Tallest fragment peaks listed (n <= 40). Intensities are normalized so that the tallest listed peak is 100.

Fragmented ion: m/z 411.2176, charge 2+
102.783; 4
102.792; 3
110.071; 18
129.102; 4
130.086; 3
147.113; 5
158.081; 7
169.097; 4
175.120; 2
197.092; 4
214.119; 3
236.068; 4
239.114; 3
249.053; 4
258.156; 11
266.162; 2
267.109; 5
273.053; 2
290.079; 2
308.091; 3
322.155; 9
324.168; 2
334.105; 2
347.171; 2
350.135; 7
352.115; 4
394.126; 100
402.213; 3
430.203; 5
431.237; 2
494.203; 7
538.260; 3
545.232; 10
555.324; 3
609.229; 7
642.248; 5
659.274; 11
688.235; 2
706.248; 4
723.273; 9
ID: HELTGHK (fairly confident, 95%)
Chemical formula: C35H56N12O11 | Theoretical neutral mass: 820.4192 Da | Mass error: +1.8 ppm | Intensity explained: 17% | Backbone bonds with an ion: 3 of 6 | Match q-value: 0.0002 | Neutral mass: 820.421 Da | Residues the ladder does not order: H1-E2, L3-G5
Marked peaks:
ion	m/z
imm H	110.071
y1-H2O+	129.102
y1-NH3+	130.086
y1+	147.113
a2+	239.114
y2-H2O+	266.162
b2+	267.109
y3-NH3+	324.168
precursor-H2O++	402.213
b5+	538.260
y5+	555.324

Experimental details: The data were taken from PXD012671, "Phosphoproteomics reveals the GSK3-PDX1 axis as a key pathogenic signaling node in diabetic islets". The study covers Homo sapiens and Mus musculus. Sample details: material: pancreatic islets. Digest: trypsin. Mass spectrometer Q Exactive, fragmentation HCD.